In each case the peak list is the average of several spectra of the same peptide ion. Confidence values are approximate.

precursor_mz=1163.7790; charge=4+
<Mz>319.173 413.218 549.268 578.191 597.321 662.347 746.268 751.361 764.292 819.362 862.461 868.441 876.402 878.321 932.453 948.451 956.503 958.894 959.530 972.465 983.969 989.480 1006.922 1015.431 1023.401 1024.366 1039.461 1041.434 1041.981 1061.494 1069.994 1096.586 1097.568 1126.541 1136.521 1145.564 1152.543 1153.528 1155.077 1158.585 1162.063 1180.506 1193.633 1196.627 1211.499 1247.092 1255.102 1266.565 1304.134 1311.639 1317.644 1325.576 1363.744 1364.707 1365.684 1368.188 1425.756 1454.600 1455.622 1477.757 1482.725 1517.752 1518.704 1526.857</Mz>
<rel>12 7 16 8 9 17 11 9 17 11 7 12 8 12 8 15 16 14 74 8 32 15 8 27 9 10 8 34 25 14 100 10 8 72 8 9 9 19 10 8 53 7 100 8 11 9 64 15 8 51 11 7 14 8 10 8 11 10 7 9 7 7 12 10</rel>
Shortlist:
1. SQSDC[Carbamidomethyl]SVNYGLNEYAN[Deamidated]NIIWAIGDAC[Carbamidomethyl]EENGLPHPTVITESGR: 0.50
2. SQSDC[Carbamidomethyl]SVNYGLNEYANN[Deamidated]IIWAIGDAC[Carbamidomethyl]EENGLPHPTVITESGR: 0.40
3. SQSDC[Carbamidomethyl]SVNYGLN[Deamidated]EYANNIIWAIGDAC[Carbamidomethyl]EENGLPHPTVITESGR: 0.10
From protein: Biosynthetic arginine decarboxylase (speA, P21170); Position in protein: 322-363; Protein's organism: Escherichia coli
Ions assigned, assuming the first:
m/z 1069.994: y20++
m/z 1193.633: y11+
m/z 959.530: y9+
m/z 1126.541: y21++
m/z 1255.102: y23++
m/z 1162.063: y22++
m/z 1311.639: y24++
m/z 983.969: y18++
m/z 1153.528: y22-NH3++
m/z 662.347: y6+
m/z 764.292: b7+
m/z 549.268: y5+
m/z 948.451: y17++
m/z 1061.494: y20-NH3++
m/z 1363.744: y13+
m/z 319.173: y3+
m/z 868.441: y16++
m/z 878.321: b8+
m/z 746.268: b7-H2O+
m/z 1211.499: b11+
m/z 1024.366: b9-NH3+
m/z 1096.586: y10+
m/z 1454.600: b13+
m/z 1477.757: y14+
m/z 1023.401: b9-H2O+
m/z 597.321: y11++
m/z 751.361: y21+++
m/z 1368.188: y25++
m/z 578.191: b5+
m/z 1455.622: b13+ isotope
m/z 862.461: y8+
m/z 1482.725: y27++
m/z 1325.576: b12+

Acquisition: This sample is of Escherichia coli origin. Acquired with HCD fragmentation.